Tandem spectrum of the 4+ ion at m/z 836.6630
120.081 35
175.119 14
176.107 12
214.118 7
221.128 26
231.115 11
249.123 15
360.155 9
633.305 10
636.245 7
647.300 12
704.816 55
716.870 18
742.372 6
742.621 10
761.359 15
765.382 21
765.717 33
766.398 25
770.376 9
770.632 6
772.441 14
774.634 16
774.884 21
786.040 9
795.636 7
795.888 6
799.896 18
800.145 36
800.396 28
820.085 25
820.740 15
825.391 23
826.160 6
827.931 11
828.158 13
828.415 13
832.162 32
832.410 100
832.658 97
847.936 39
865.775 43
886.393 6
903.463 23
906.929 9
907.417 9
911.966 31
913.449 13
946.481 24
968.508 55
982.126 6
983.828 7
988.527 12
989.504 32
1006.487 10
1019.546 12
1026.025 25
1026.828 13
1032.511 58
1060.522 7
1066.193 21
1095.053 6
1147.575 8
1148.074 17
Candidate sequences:
#1 FTEEEIHRNHDLQYVNSSRPSAMNSLLR	99%
Formula: C142H223N45O47S; Cleavages seen: 15 of 27; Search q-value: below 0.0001; Protein: Beta-lactamase (Amuc_0183, B2UM78); Location: 170-197; Species: Akkermansia muciniphila; Order taken from the database: R8-H10, N16-R19, P20-L27
What each peak is:
120.081 35 immonium F
175.119 14 y1
176.107 12 ?
214.118 7 int(VN)
221.128 26 a2
231.115 11 b2-H2O
249.123 15 b2
360.155 9 b3-H2O
633.305 10 ?
636.245 7 b5
647.300 12 b10++
704.816 55 b11++
716.870 18 y13++
742.372 6 y25++++
742.621 10 y25++++ 13C
761.359 15 b12++
765.382 21 ?
765.717 33 ?
766.398 25 y14++
770.376 9 ?
770.632 6 ?
772.441 14 ?
774.634 16 y26++++
774.884 21 y26++++ 13C
786.040 9 b19+++
795.636 7 ?
795.888 6 ?
799.896 18 y27++++
800.145 36 y27++++ 13C
800.396 28 y27++++ 13C2
820.085 25 y21+++
820.740 15 ?
825.391 23 b13++
826.160 6 ?
827.931 11 ?
828.158 13 ?
828.415 13 ?
832.162 32 precursor-H2O++++
832.410 100 precursor-NH3++++
832.658 97 precursor-NH3++++ 13C
847.936 39 y15++
865.775 43 y22+++
886.393 6 b7
903.463 23 y23+++
906.929 9 b14++
907.417 9 ?
911.966 31 y16++
913.449 13 ?
946.481 24 y24+++
968.508 55 y17++
982.126 6 ?
983.828 7 ?
988.527 12 y9
989.504 32 y25+++
1006.487 10 ?
1019.546 12 ?
1026.025 25 y18++
1026.828 13 ?
1032.511 58 y26+++
1060.522 7 ?
1066.193 21 y27+++
1095.053 6 ?
1147.575 8 ?
1148.074 17 ?

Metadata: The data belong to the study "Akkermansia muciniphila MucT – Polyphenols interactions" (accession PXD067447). Sample species: Akkermansia muciniphila ATCC BAA-835. Experimental condition: strain: MucT (ATCC BAA-835); material: cells; medium: basal medium; treatment: vehicle control; time: 12 h. Digestion protease: trypsin. Spectra from Orbitrap Exploris 480, fragmentation method HCD.